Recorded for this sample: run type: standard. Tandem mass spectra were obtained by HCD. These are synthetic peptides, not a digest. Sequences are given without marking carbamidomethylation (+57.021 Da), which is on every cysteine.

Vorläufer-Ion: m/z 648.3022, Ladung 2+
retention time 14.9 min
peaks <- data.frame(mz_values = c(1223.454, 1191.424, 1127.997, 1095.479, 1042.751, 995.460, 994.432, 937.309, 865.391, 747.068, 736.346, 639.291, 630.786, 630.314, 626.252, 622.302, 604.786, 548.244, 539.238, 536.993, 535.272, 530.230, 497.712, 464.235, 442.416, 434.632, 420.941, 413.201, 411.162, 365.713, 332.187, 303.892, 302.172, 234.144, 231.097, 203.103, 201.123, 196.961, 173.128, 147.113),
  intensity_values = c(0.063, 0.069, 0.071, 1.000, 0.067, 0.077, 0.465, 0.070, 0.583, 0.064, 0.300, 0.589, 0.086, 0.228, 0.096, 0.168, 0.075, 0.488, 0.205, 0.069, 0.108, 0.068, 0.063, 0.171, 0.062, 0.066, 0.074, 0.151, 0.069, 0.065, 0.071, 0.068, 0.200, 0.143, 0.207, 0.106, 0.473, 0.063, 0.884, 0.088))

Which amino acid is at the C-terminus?
Lysine, i.e. K.

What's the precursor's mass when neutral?
1294.590 Da. Working: subtract the proton mass 1.00728 from the m/z, then multiply by 2.

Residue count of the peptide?
The peptide is 12 residues long.

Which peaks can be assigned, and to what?
147.113 = y1+ +K; 234.144 = y2+ +S; 464.235 = y4+ +TE; 535.272 = y5+ +A; 622.302 = y6+ +S; 736.346 = y7+ +N; 865.391 = y8+ +E; 994.432 = y9+ +E; 1095.479 = y10+ +T; 548.244 = y10++; 604.786 = y11++ +L; 201.123 = b2+ +SL; 302.172 = b3+ +T; 539.238 = y10-H2O++; 413.201 = b4-H2O+; 173.128 = a2+; 639.291 = parent-H2O++; 203.103 = TE-CO internal; 231.097 = TE internal

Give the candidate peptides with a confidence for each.
1) SLTEENSATESK: confident, 99%

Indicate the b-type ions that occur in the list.
b2 and b3.

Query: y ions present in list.
y1, y2, y4, y5, y6, y7, y8, y9, y10 and y11.

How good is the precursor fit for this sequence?
A theoretical m/z of 648.3017 puts the error at +0.8 ppm.